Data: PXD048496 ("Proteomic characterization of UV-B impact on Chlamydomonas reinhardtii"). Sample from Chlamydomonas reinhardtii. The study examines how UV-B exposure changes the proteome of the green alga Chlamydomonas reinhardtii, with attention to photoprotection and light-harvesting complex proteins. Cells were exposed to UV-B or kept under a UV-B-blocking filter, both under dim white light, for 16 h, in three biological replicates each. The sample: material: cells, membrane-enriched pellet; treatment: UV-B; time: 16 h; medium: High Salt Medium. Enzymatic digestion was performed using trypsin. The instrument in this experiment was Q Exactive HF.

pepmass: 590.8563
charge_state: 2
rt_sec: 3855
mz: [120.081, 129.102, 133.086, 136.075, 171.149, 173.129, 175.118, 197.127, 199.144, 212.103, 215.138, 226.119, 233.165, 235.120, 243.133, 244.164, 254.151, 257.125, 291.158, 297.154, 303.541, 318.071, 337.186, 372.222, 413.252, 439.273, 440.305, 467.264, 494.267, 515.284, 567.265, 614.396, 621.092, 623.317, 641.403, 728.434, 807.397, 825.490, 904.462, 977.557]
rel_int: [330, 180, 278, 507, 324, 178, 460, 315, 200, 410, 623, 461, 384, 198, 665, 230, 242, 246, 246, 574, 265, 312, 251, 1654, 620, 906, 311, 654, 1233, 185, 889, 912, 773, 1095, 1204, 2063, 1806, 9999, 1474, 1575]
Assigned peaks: y1 = 175.118, y6 = 614.396, y7 = 728.434, y8 = 825.490, y8++ = 413.252, b2 = 243.133, a2 = 215.138, internal PN = 212.103, internal NAA = 257.125
Proposed peptides: {"ELLPNAAALLR": "99%"}
Mods: none
Calculated monoisotopic mass: 1179.6976 Da
Explained intensity: 45%
Cleavages seen: 5 of 10
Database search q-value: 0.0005
Source protein: Importin N-terminal domain-containing protein (CHLRE_02g084650v5, A0A2K3E0S6)
Residues: 943-953
Neutral mass: 1179.698 Da